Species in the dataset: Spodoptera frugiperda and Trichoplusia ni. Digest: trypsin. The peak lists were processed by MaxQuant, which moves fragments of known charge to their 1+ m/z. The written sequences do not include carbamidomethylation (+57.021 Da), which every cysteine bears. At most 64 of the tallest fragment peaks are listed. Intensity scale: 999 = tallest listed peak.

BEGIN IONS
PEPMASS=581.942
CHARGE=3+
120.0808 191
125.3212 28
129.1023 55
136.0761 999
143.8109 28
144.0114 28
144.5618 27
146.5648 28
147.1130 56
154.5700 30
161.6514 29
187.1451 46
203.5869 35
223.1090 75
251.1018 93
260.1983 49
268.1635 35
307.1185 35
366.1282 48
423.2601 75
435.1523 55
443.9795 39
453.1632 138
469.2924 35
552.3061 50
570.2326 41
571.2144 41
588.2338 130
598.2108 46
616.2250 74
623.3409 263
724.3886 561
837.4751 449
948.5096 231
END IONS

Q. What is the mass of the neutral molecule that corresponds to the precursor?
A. The calculation (m/z − 1.00728) × 3 returns 1742.804 Da.

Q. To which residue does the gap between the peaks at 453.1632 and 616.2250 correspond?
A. The spacing comes out at 163.0618. That corresponds to tyrosine (Y), residue mass 163.0633.

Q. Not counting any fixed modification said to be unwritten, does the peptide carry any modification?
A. No reportable modification.

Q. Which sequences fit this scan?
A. YSSDYYQLTAEYLK
P(correct): 99%

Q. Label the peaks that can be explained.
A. 136.0761: imm Y, 724.3886: y6+, 837.4751: y7+, 623.3409: y5+, 948.5096: y8-NH3+, 453.1632: b4+, 588.2338: a5+, 251.1018: b2+, 423.2601: y3+, 223.1090: a2+, 616.2250: b5+, 147.1130: y1+, 129.1023: y1-H2O+, 435.1523: b4-H2O+, 552.3061: y4+, 260.1983: y2+, 366.1282: int. SDY, 598.2108: b5-H2O+

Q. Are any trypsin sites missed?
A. No missed cleavages.

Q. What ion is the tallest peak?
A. m/z 136.0761 represents imm Y, namely the immonium ion of tyrosine.

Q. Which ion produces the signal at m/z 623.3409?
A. m/z 623.3409 represents y5+, namely the last 5 residues (AEYLK), charge 1+.

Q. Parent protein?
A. Transmembrane protein 214 (LOC113502830, A0A7E5WJ62, Trichoplusia ni), residues 605 to 618.